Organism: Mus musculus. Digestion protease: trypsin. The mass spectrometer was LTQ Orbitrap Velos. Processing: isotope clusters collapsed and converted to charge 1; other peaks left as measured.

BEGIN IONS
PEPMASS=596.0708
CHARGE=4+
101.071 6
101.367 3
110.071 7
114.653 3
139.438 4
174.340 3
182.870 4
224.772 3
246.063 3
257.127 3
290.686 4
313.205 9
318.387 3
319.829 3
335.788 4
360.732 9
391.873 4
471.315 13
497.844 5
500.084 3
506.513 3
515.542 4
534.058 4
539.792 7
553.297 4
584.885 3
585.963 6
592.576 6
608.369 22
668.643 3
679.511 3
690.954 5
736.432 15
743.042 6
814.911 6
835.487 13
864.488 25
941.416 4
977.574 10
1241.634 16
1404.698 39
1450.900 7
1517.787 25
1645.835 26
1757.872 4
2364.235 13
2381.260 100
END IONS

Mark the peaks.
y4²⁺ 360.73, y5 835.49, y7²⁺ 539.79, y8 1241.63, y9 1404.70, y10 1517.79, y11 1645.84, b2 471.32, b3 608.37, b4 736.43, b5 864.49, b6 977.57, y11-NH3²⁺ 814.91, parent 2381.26, QQ internal 257.13, immonium Q 101.07, immonium H 110.07

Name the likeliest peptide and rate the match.
[TMT6plex]-LQHQQLYYQDDSTRK[TMT6plex] - confident

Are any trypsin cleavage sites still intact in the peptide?
1 missed, following R14.

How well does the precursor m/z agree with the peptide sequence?
Referenced to the computed m/z of 596.0708, the error is 0.0 ppm.

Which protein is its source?
Plakophilin-4 (Pkp4, Q68FH0), residues 1108 to 1122.

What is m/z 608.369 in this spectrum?
It is b3 at m/z 608.369: the first 3 residues (LQH), charge 1+.